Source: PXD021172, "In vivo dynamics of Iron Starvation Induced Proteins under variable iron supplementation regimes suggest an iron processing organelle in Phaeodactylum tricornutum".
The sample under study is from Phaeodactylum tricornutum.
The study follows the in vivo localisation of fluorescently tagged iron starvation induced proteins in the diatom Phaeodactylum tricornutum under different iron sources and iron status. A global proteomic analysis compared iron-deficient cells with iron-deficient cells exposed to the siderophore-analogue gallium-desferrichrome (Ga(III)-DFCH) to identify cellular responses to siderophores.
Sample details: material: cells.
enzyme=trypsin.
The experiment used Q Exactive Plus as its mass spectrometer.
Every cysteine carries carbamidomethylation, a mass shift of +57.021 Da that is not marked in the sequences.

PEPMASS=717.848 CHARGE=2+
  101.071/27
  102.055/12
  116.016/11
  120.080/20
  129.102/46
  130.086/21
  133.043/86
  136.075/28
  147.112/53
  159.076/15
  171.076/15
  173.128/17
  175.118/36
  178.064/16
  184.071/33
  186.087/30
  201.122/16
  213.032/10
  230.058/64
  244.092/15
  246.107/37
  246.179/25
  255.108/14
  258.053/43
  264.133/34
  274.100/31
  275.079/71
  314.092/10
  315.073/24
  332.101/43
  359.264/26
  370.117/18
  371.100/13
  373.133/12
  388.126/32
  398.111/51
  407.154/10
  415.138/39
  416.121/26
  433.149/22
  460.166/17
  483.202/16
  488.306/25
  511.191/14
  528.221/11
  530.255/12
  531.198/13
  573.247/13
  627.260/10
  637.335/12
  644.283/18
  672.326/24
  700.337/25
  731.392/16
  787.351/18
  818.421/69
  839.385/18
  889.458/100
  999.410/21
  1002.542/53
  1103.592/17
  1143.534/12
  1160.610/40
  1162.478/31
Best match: CNGTLASNEELVK, probability 0.99
Elemental formula: C58H99N17O23S
Calculated monoisotopic mass: 1433.6820 Da
Backbone bonds with an ion: 10 of 12
Protein's organism: Phaeodactylum tricornutum
Fragment ions:
immonium E	102.055
y1-H2O	129.102
y1-NH3	130.086
a1	133.043
y1	147.112
int GT	159.076
int NE	244.092
y2	246.179
b2-NH3	258.053
b2	275.079
b3-H2O	314.092
b3-NH3	315.073
b3	332.101
y3	359.264
int NEE	373.133
b4-H2O	415.138
b4-NH3	416.121
b4	433.149
int SNEE	460.166
y4	488.306
b5-H2O	528.221
y6	731.392
y7	818.421
y8	889.458
y9	1002.542
y10	1103.592
y11	1160.610